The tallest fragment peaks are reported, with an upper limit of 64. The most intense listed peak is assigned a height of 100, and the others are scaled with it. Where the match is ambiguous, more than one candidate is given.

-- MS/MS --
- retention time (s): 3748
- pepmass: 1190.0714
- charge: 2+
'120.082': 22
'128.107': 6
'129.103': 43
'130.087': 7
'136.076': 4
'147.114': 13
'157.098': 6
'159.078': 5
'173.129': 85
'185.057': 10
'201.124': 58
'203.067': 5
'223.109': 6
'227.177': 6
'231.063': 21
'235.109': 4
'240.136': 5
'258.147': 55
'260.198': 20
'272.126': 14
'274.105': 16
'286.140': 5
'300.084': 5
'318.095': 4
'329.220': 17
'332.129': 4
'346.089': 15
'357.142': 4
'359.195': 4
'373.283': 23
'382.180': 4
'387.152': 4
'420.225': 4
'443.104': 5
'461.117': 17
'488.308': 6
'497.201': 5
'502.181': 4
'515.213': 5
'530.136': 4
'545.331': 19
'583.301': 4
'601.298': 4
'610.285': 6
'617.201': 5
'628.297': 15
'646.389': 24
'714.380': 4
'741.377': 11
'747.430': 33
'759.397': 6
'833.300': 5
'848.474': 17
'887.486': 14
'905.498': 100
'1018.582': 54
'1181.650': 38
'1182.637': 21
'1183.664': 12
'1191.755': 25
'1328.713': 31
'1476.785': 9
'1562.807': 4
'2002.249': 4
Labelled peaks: imm F 120.082; y_1-H2O 129.103; y_1-NH3 130.087; imm Y 136.076; y_1 147.114; int GV 157.098; int GT 159.078; a_2 173.129; int DS-H2O 185.057; b_2 201.124; int DS 203.067; int IL 227.177; int DD 231.063; int SF 235.109; b_3-H2O 240.136; b_3 258.147; y_2 260.198; int GVD 272.126; int TGD 274.105; int GDI 286.140; int DDS-H2O 300.084; int DDS 318.095; int DDD 346.089; y_3 373.283; int SFF 382.180; int GVDD 387.152; int DDDD 461.117; y_4 488.308; int DSFF 497.201; y_5 545.331; y_7 747.430; y_8 848.474; y_9-H2O 887.486; y_9 905.498; y_10 1018.582; y_11 1181.650; y_12 1328.713; y_14 1562.807
Best candidate: SIGVDDDDSFFYLGTTTGDILK
Certainty: 99%
PTMs: none
Organism: Homo sapiens
Neutral mass: 2378.128 Da
Residues the ladder does not order: S1-I2, V4-D8, S9-F10

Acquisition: Sample origin: Homo sapiens. Peptides were fragmented with HCD.